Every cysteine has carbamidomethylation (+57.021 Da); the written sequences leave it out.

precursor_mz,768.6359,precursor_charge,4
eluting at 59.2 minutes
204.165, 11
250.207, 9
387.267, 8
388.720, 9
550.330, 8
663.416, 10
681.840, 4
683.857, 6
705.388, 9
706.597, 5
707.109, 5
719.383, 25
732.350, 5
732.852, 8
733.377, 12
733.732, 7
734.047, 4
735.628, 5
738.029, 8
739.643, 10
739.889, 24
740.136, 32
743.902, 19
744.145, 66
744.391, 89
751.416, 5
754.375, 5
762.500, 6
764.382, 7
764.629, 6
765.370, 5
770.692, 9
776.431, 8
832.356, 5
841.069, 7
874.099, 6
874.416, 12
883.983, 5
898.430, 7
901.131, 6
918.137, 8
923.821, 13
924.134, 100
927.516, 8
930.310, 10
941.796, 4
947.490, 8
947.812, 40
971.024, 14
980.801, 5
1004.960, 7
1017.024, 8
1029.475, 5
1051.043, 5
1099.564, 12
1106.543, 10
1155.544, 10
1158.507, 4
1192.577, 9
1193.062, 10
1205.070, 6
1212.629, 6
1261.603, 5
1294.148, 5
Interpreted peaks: 250.207 = y2 +VK[+4.0251], 387.267 = y3 +H, 550.330 = y4 +Y, 663.416 = y5 +I, 883.983 = y15++, 927.516 = y16++ +S, 971.024 = y17++ +S, 1051.043 = y18++ +C, 1099.564 = y19++ +P, 733.377 = y19+++, 204.165 = b2 +K[+4.0251]A, 874.416 = b7, 732.350 = b19+++, 1155.544 = b20++ +D, 770.692 = b20+++, 1205.070 = b21++ +V, 1261.603 = b22++ +I, 776.431 = b7-H3PO4, 388.720 = b7-H3PO4++, 1106.543 = b20-H3PO4++, 1212.629 = b22-H3PO4++, 1294.148 = b23-H3PO4++, 744.145 = prec-H3PO4++++, 764.382 = prec-NH3++++, 744.391 = prec-H3PO4++++ M+1, 764.629 = prec-NH3++++ M+1
Best match: K[+4.0251]APS[+79.9663]R[+6.0201]DEPCSSTSR[+6.0201]PALEEDVIYHVK[+4.0251] (prob. 90%)
PTMs: a SILAC label on K1, phosphorylation on S4, a heavy SILAC label on R5, a heavy SILAC label on R14 and a SILAC label on K26
Monoisotopic mass: 3070.5073 Da
Error: +2.3 ppm
Bond coverage: 12 of 25
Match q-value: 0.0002
Protein: E3 ubiquitin-protein ligase UHRF1 (UHRF1, Q96T88)
Neutral mass: 3070.514 Da
Order not shown by the fragments: K1-A2, P3-E7, T12-E19, V25-K26

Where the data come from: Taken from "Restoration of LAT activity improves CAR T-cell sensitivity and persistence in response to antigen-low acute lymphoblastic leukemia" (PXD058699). Material from Homo sapiens was analysed. Digest: trypsin. Data were collected with HCD fragmentation on Q Exactive HF-X.